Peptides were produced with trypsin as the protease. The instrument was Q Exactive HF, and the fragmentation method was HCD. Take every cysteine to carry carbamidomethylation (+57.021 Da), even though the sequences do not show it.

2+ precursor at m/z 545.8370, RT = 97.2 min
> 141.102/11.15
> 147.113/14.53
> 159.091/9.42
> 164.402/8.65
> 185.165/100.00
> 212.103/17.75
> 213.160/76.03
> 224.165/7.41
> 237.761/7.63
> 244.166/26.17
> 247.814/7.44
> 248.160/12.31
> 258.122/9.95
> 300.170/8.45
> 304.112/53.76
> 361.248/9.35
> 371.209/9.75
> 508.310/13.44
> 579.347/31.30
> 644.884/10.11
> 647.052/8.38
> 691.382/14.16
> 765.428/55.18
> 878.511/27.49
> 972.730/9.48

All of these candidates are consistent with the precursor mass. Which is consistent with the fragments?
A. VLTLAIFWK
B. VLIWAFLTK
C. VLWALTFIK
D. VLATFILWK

It is B, VLIWAFLTK. Tally of matched b and y ions: 3 for A, 8 for B, 4 for C and 3 for D.

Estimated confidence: 99%
Interpreted peaks: 147.113 [y1] | 248.160 [y2] | 361.248 [y3] | 508.310 [y4] | 579.347 [y5] | 765.428 [y6] | 878.511 [y7] | 213.160 [b2] | 185.165 [a2] | 258.122 [int. WA] | 300.170 [int. IW] | 371.209 [int. IWA] | 159.091 [immonium W]